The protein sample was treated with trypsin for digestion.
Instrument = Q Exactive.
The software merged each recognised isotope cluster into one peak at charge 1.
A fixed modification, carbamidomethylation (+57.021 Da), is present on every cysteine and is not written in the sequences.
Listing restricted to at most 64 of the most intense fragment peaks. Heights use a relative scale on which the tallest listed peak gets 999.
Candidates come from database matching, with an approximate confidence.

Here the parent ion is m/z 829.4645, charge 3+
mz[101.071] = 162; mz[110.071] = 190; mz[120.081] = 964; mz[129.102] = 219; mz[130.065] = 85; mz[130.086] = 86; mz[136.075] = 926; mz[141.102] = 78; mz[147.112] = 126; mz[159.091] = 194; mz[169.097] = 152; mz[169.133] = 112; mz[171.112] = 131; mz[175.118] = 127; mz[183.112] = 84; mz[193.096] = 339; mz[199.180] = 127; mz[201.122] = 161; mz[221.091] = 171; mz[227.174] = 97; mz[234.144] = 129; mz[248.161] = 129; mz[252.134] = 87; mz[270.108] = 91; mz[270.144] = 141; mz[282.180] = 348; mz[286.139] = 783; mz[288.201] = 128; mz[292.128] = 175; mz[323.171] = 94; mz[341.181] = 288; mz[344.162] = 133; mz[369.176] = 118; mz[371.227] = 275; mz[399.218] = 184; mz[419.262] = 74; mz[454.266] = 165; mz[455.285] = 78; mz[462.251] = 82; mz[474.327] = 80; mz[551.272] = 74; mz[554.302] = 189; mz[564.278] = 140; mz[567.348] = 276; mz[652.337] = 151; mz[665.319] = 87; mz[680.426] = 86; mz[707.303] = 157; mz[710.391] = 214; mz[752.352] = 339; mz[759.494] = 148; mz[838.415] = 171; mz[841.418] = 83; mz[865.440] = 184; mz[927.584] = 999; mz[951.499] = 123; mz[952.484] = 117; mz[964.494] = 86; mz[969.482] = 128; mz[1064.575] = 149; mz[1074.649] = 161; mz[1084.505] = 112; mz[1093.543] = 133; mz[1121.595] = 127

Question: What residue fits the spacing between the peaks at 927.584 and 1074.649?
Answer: A residue mass of 147.068, that of phenylalanine (F), matches the observed gap of 147.065.

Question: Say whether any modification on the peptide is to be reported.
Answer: The answer is no.

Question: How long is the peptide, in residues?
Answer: Peptide length = 22 residues.

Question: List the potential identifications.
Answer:
  STVLHNWLLGYQFPATALLITK | confident, 99%

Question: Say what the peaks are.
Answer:
101.07 → imm(Q)
110.07 → imm(H)
120.08 → imm(F)
129.10 → y1-H2O
130.09 → y1-NH3
136.08 → imm(Y)
147.11 → y1
159.09 → imm(W)
248.16 → y2
270.14 → b3-H2O
341.18 → int. PATA
454.27 → int. PATAL
455.29 → y9-H2O++
474.33 → y4
551.27 → int. LHNW
567.35 → int. PATALL
652.34 → b6
759.49 → y7
838.42 → b7
927.58 → y9
951.50 → b8
1064.58 → b9
1074.65 → y10
1121.60 → b10